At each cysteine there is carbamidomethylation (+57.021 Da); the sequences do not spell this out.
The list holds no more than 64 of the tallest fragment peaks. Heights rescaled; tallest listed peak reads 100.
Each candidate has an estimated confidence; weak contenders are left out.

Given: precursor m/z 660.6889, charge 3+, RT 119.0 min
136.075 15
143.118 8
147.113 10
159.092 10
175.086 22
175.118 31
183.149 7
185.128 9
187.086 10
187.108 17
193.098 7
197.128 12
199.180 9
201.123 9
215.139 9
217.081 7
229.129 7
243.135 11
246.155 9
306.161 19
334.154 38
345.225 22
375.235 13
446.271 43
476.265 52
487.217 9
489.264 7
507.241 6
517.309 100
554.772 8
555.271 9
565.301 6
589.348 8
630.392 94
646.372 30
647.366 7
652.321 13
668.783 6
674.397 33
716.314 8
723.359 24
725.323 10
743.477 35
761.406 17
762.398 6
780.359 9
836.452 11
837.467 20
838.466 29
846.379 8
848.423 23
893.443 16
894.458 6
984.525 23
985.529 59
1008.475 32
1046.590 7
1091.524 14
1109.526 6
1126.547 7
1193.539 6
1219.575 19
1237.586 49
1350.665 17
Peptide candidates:
* [Gln->pyro-Glu]-QIFDVHGLDTQIIAASIR: confident, 99%
Elemental formula: C89H142N24O27 | Theoretical neutral mass: 1979.0476 Da | Share of listed intensity explained: 43% | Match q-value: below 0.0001 | Protein: Probable transaldolase (tal, A0ABM5M2D4) | Protein positions: 150-167 | Neutral mass: 1979.045 Da
Fragment annotation:
175.12 y1
185.13 int(IA)
197.13 a2
201.12 int(SI)
217.08 int(DT)
375.24 y3
446.27 y4
487.22 b4
517.31 y5
555.27 b10^2
630.39 y6
743.48 y7
780.36 b7
893.44 b8
1008.48 b9
1109.53 b10
1219.58 b11-H2O
1237.59 b11
1350.67 b12

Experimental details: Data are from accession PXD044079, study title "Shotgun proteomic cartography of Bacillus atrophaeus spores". Taxonomy: Bacillus atrophaeus ATCC 9372. Experimental condition: strain: ATCC 9372; material: spores; extract: SDS-PAGE single band, trypsin digest. Protein cleavage by trypsin. The instrument used was Q Exactive HF.